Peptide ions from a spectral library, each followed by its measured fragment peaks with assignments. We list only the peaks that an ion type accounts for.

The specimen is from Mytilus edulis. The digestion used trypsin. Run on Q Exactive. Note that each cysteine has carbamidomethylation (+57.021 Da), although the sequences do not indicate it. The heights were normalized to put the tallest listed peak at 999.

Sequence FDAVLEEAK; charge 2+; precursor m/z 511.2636
> mz 72.0811 abund 151 "imm. V"
> mz 84.0445 abund 96 "imm. E-H2O"
> mz 84.0809 abund 168 "imm. K-NH3"
> mz 86.0966 abund 713 "imm. L/I"
> mz 102.0549 abund 74 "imm. E"
> mz 120.0805 abund 999 "imm. F"
> mz 129.1019 abund 233 "y1-H2O"
> mz 130.0859 abund 88 "y1-NH3"
> mz 143.1174 abund 50 "int(AV-CO)"
> mz 147.1123 abund 151 "y1"
> mz 171.1119 abund 30 "int(AV)"
> mz 173.0913 abund 34 "int(EA-CO)"
> mz 185.1640 abund 55 "int(VL-CO)"
> mz 201.0861 abund 32 "int(EA)"
> mz 201.1222 abund 38 "y2-NH3"
> mz 213.1587 abund 44 "int(VL)"
> mz 215.1384 abund 117 "int(LE-CO)"
> mz 218.1491 abund 56 "y2"
> mz 225.1224 abund 30 "int(LE-H2O)"
> mz 235.1067 abund 109 "a2"
> mz 241.0806 abund 34 "int(EE-H2O)"
> mz 243.1329 abund 61 "int(LE)"
> mz 259.0921 abund 61 "int(EE)"
> mz 263.1014 abund 176 "b2"
> mz 286.1396 abund 35 "int(DAV)"
> mz 329.1808 abund 47 "y3-H2O"
> mz 334.1394 abund 77 "b3"
> mz 347.1909 abund 31 "y3"
> mz 372.1747 abund 36 "int(LEE)"
> mz 476.2327 abund 88 "y4"
> mz 589.3160 abund 121 "y5"
> mz 759.4212 abund 97 "y7"
How sure: 99%

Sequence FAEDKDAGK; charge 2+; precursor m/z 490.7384
> mz 84.0448 abund 39 "imm. E-H2O"
> mz 84.0812 abund 296 "imm. K-NH3"
> mz 102.0551 abund 41 "imm. E"
> mz 120.0808 abund 999 "imm. F"
> mz 129.1022 abund 326 "y1-H2O"
> mz 130.0862 abund 83 "y1-NH3"
> mz 147.1127 abund 122 "y1"
> mz 173.0918 abund 32 "int(AE-CO)"
> mz 186.1234 abund 29 "y2-H2O"
> mz 191.1177 abund 354 "a2"
> mz 201.0866 abund 27 "int(AE)"
> mz 204.1344 abund 60 "y2"
> mz 219.1126 abund 156 "b2"
> mz 244.1286 abund 38 "int(DK)"
> mz 275.1712 abund 148 "y3"
> mz 372.6799 abund 79 "y7-H2O++"
> mz 390.1981 abund 80 "y4"
> mz 417.2034 abund 125 "y8++"
> mz 430.1916 abund 20 "int(DKDA)"
> mz 488.1986 abund 24 "int(EDKD)"
> mz 518.2939 abund 76 "y5"
> mz 633.3201 abund 111 "y6"
> mz 706.3040 abund 30 "b6"
> mz 744.3507 abund 68 "y7-H2O"
> mz 762.3627 abund 199 "y7"
> mz 833.3994 abund 153 "y8"
How sure: 99%

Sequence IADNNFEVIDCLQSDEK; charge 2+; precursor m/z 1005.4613
> mz 147.1129 abund 75 "y1"
> mz 185.1276 abund 84 "b2"
> mz 258.1427 abund 124 "y2-H2O"
> mz 276.1546 abund 96 "y2"
> mz 344.1215 abund 82 "int(DNN)"
> mz 478.2111 abund 426 "y4"
> mz 511.2122 abund 175 "b5-NH3"
> mz 606.2651 abund 114 "y5"
> mz 787.3107 abund 112 "b7-NH3"
> mz 879.3715 abund 182 "y7"
> mz 994.4166 abund 918 "y8"
> mz 1107.4889 abund 999 "y9"
> mz 1189.5453 abund 123 "y10-NH3"
> mz 1206.5657 abund 767 "y10"
> mz 1335.6096 abund 493 "y11"
How sure: 99%